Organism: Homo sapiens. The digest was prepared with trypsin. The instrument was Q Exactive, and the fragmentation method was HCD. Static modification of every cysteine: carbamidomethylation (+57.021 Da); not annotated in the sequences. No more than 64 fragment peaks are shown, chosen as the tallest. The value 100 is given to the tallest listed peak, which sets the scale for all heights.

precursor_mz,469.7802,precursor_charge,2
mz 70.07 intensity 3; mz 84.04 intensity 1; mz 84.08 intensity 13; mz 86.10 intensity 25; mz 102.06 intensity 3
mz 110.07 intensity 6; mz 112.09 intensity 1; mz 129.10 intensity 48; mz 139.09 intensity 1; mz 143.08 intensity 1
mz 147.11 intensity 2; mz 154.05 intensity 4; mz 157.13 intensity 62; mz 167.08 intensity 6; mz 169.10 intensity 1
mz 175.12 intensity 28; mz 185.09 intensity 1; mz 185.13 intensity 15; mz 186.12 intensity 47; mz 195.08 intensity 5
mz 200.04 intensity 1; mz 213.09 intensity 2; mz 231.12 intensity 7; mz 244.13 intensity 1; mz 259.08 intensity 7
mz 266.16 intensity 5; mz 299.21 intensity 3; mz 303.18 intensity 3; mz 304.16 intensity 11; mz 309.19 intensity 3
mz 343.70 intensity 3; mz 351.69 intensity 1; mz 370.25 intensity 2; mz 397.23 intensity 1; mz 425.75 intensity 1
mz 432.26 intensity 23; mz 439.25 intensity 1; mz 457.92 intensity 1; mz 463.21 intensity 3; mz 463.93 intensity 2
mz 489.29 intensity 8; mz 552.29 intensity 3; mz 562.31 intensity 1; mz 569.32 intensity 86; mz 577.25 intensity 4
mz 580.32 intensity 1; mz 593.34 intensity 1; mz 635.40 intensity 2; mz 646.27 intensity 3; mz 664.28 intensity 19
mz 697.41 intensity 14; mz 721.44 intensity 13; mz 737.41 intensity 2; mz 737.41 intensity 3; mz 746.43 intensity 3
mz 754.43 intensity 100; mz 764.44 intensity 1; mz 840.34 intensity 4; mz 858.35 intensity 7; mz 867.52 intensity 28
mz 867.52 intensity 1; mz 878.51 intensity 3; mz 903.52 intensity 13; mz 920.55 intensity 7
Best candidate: ALGKHKER
Certainty: 0.99
Next best: nothing close
Mods: none
Theoretical neutral mass: 937.5457 Da
Error: +0.1 ppm
Matched intensity: 72%
Cleavages seen: 7 of 7
Neutral mass: 937.546 Da
Stretches of unproven order: none
Peak assignments: 175.12 (y1) | 304.16 (y2) | 432.26 (y3) | 569.32 (y4) | 697.41 (y5) | 754.43 (y6) | 867.52 (y7) | 185.13 (b2) | 370.25 (b4) | 635.40 (b6) | 764.44 (b7) | 552.29 (y4-NH3) | 737.41 (y6-NH3) | 425.75 (y7-NH3^2) | 489.29 (b5-H2O) | 746.43 (b7-H2O) | 157.13 (a2) | 186.12 (internal GK) | 266.16 (internal KH) | 299.21 (internal LGK) | 84.04 (E-H2O immonium) | 84.08 (K-NH3 immonium) | 86.10 (L/I immonium) | 102.06 (E immonium) | 110.07 (H immonium) | 112.09 (R-NH3 immonium)